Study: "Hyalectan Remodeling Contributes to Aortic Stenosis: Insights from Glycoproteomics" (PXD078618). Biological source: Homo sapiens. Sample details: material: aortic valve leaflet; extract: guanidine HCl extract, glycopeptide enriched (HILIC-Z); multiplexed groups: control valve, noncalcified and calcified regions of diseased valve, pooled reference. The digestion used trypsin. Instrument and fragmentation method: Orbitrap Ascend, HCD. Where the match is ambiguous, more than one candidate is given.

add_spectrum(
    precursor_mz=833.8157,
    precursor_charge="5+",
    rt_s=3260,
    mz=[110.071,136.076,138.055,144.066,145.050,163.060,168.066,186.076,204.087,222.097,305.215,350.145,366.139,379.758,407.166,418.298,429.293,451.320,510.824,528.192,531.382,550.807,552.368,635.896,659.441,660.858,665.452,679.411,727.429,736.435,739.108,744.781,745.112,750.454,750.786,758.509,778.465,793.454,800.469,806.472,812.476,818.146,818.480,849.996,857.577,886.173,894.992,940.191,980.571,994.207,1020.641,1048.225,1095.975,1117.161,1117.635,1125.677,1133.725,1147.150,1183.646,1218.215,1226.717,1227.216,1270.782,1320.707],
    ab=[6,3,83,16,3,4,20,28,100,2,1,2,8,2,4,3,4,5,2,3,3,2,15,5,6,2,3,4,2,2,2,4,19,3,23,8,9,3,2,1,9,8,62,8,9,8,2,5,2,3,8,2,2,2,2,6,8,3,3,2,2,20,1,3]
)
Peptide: [TMTpro]-LLQVVYLHSNNITK[TMTpro] plus an N-glycan near 1915 Da; its composition is open (90%)
Precursor neutral mass: 4164.042 Da
Marked peaks:
110.071 → imm. H
136.076 → imm. Y
138.055 → HexNAc fragment
144.066 → HexNAc fragment
168.066 → HexNAc-2H2O
186.076 → HexNAc-H2O
204.087 → HexNAc
305.215 → cleaved tag
366.139 → HexHexNAc
418.298 → b1
451.320 → y1
528.192 → Hex2HexNAc
531.382 → b2
550.807 → y7-NH3++
552.368 → y2
635.896 → b8++
659.441 → b3
665.452 → y3
679.411 → b9++
727.429 → b10-H2O++
736.435 → b10++
750.786 → Y0+++
758.509 → b4
793.454 → b11++
818.480 → Y1+++
849.996 → b12++
857.577 → b5
886.173 → Y2+++
940.191 → Y3+++
980.571 → y6
994.207 → Y4+++
1020.641 → b6
1048.225 → Y5+++
1117.635 → y7
1125.677 → Y0++
1133.725 → b7
1227.216 → Y1++
1270.782 → b8